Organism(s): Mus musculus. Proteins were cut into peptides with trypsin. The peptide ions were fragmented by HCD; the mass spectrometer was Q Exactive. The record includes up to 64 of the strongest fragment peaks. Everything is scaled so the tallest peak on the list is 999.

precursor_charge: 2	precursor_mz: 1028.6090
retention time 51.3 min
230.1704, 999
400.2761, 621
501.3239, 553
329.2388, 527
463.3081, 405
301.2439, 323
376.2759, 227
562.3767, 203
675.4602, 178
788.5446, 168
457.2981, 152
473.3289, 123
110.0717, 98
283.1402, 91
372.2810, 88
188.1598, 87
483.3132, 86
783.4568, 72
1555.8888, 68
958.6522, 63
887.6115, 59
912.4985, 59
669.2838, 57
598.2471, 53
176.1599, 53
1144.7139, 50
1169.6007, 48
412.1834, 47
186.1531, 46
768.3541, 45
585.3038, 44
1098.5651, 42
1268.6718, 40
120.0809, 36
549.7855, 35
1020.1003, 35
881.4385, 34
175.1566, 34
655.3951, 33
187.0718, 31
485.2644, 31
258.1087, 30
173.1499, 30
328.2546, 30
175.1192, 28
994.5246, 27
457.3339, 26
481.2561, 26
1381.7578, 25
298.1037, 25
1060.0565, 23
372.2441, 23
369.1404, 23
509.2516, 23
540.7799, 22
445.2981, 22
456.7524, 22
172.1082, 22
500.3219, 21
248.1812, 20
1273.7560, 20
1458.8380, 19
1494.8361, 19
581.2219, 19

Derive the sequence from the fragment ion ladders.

The neutral mass is 2055.203 Da for the 2+ precursor at m/z 1028.6090.

Here is the y series, read from the C-terminus and starting from water plus a proton (19.018):
y1 376.2759: +357.2581 = K(+229.16)
y2 463.3081: +87.0322 = S
y3 562.3767: +99.0686 = V
y4 675.4602: +113.0835 = L/I
y5 788.5446: +113.0844 = L/I
y6 887.6115: +99.0669 = V
y7 958.6522: +71.0407 = A
y(n) 1144.7139: +186.0617 = maybe W, or A + D, or E + G; order not shown
y(n) 1273.7560: +129.0421 = E
y(n) 1458.8380: +185.0820 = maybe A + N, or G + Q; order not shown
y(n) 1555.8888: +97.0508 = P
The whole peptide (MH+) lies 500.32 above the last y ion, matching a gap of unknown composition

We read the b series from the N-terminus, starting from a proton (1.007):
b1 329.2388: +328.2315 = V with the terminal +229.16
b2 400.2761: +71.0373 = A
b3 501.3239: +101.0478 = T
b5 655.3951: +154.0712 = maybe G + P; order not shown
b6 783.4568: +128.0617 = Q
b7 912.4985: +129.0417 = E
b(n) 1098.5651: +186.0666 = maybe W, or A + D, or E + G; order not shown
b(n) 1169.6007: +71.0356 = A
b(n) 1268.6718: +99.0711 = V
b(n) 1381.7578: +113.0860 = L/I
b(n) 1494.8361: +113.0783 = L/I
End of the b ladder to MH+ - H2O: 543.36 = a gap of unknown composition

The complement of y 1458.8380 lies 57.02 from b 655.3951: G

That gives [+229.1629]-VATPGQE[186.0666]AVLLVSK[+229.1629]; these steps do not settle the rest. Each L may be isoleucine.

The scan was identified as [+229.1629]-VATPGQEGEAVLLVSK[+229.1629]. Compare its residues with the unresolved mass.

GE accounts for the 186.0666 gap (calc. 186.064).
Calculated mass 2055.198 Da; observed 2055.203 Da.

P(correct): 99%
Peak assignments:
187.07	EG internal
230.17	cleaved tag
258.11	QE internal
283.14	PGQ internal
301.24	a1
329.24	b1
372.28	a2
376.28	y1
400.28	b2
412.18	PGQE internal
445.30	y2-18
463.31	y2
473.33	a3
483.31	b3-18
501.32	b3
562.38	y3
598.25	PGQEGE internal
655.40	b5
675.46	y4
783.46	b6
788.54	y5
887.61	y6
912.50	b7
958.65	y7
1020.10	precursor-17^2
1098.57	b9
1144.71	y9
1169.60	b10
1268.67	b11
1273.76	y10
1381.76	b12
1458.84	y12
1494.84	b13
1555.89	y13